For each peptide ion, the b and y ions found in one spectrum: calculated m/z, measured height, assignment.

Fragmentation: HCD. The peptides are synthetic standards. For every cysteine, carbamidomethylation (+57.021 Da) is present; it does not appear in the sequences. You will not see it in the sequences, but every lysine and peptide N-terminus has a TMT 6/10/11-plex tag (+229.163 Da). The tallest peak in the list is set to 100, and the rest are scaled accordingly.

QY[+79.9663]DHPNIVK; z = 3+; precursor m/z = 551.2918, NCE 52
358.229	63	b1
376.276	100	y1
427.176	12	b4^2
475.344	59	y2
532.724	3	b6^2
588.428	12	y3
601.258	19	b2
702.471	9	y4
716.285	60	b3
799.524	3	y5
853.344	6	b4

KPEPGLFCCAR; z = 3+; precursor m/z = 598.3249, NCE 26
175.119	12	y1
246.156	2	y2
294.218	60	b1^2
357.147	2	y5^2
406.187	2	y3
407.265	100	b3^2
455.792	2	b4^2
484.302	8	b5^2
490.726	20	y8^2
540.845	20	b6^2
566.217	4	y4
587.428	18	b1
603.773	11	y10^2
614.379	17	b7^2
694.394	10	b8^2
713.286	9	y5
774.409	10	b9^2
809.928	15	b10^2
813.523	6	b3
826.370	3	y6
883.391	3	y7
980.444	53	y8
1206.539	32	y10

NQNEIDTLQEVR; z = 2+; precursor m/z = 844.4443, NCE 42
175.119	93	y1
274.187	94	y2
344.213	61	b1
403.230	8	y3
472.272	36	b2
531.289	12	y4
586.315	33	b3
644.373	12	y5
715.357	67	b4
745.420	100	y6
828.441	17	b5
860.447	12	y7
943.468	48	b6
973.531	14	y8
1044.516	21	b7
1102.574	6	y9
1157.600	7	b8
1216.617	7	y10
1344.675	4	y11
1513.770	4	b11

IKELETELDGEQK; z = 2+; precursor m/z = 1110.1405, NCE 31
343.254	5	b1
376.276	21	y1
504.334	21	y2
690.398	100	y4
700.512	11	b2
765.445	5	b9^2
805.425	12	y5
829.555	14	b3
918.509	12	y6
939.017	23	y12^2
942.639	10	b4
1047.552	7	y7
1071.681	25	b5
1148.600	16	y8
1172.729	7	b6
1277.642	11	y9
1301.772	22	b7
1390.726	16	y10
1414.856	10	b8
1519.769	11	y11
1529.883	84	b9
1715.947	13	b11

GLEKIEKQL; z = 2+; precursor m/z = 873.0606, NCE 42
260.160	3	y2
287.192	67	b1
400.276	48	b2
443.792	12	b4^2
500.334	8	b5^2
529.318	83	b3
564.855	15	b6^2
608.905	17	y6^2
617.418	72	y3
743.484	35	b7^2
746.461	53	y4
807.513	23	b8^2
859.545	33	y5
886.576	100	b4
999.660	41	b5
1128.703	62	b6
1216.803	16	y6
1345.846	18	y7
1458.930	15	y8

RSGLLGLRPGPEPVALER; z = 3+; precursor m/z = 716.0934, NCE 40
175.119	100	y1
265.666	1	b3^2
304.162	6	y2
322.208	2	b4^2
342.706	5	y6^2
378.750	2	b5^2
386.271	15	b1
407.261	12	b6^2
417.246	6	y3
455.753	3	y8^2
463.803	7	b7^2
488.283	22	y4
532.790	7	y10^2
541.853	16	b8^2
587.351	5	y5
618.891	4	b10^2
643.409	6	b4
667.383	9	y12^2
684.404	83	y6
695.894	3	y13^2
731.938	37	b12^2
752.436	5	y14^2
756.493	4	b5
780.465	4	b13^2
808.978	3	y15^2
813.514	14	b6
829.999	14	b14^2
837.489	9	y16^2
865.517	24	b15^2
881.005	18	y17^2
910.499	19	y8
922.059	7	b16^2
926.598	13	b7
967.521	26	y9
986.581	29	b17^2
1064.573	87	y10

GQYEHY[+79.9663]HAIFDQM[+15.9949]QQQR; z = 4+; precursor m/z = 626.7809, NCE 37
175.119	20	y1
287.192	2	b1
303.178	19	y2
353.669	2	y5^2
408.839	16	b7^3
415.250	8	b2
417.698	1	y6^2
422.711	18	b5^2
431.236	25	y3
432.518	9	b8^3
470.213	5	b9^3
519.236	2	b10^3
544.226	25	b6^2
557.578	15	b11^3
559.295	41	y4
578.314	8	b3
600.264	5	b12^3
612.755	91	b7^2
648.274	100	b8^2
649.276	23	b13^3
704.816	31	b9^2
706.330	13	y5
707.356	18	b4
778.350	5	b10^2
834.389	3	y6
835.864	24	b11^2
844.415	12	b5
899.893	5	b12^2
949.416	3	y7
973.411	1	b13^2
1087.445	10	b6
1096.484	2	y8

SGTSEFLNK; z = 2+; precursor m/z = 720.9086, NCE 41
317.202	34	b1
374.224	13	b2
376.276	52	y1
475.271	26	b3
490.319	57	y2
534.300	14	y7^2
562.303	25	b4
603.403	38	y3
691.346	100	b5
750.471	34	y4
838.414	70	b6
879.514	14	y5
951.498	32	b7
966.546	15	y6
1065.541	21	b8
1124.615	14	y8

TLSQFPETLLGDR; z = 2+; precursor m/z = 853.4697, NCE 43
175.119	100	y1
290.146	6	y2
331.218	84	b1
347.167	12	y3
444.302	37	b2
460.251	13	y4
531.334	43	b3
573.336	11	y5
588.306	2	y10^2
659.393	69	b4
674.383	28	y6
803.426	4	y7
806.461	47	b5
900.479	29	y8
1032.556	8	b7
1047.547	11	y9
1133.604	5	b8
1175.605	4	y10
1246.688	1	b9
1262.638	13	y11
1375.722	8	y12
1531.821	5	b12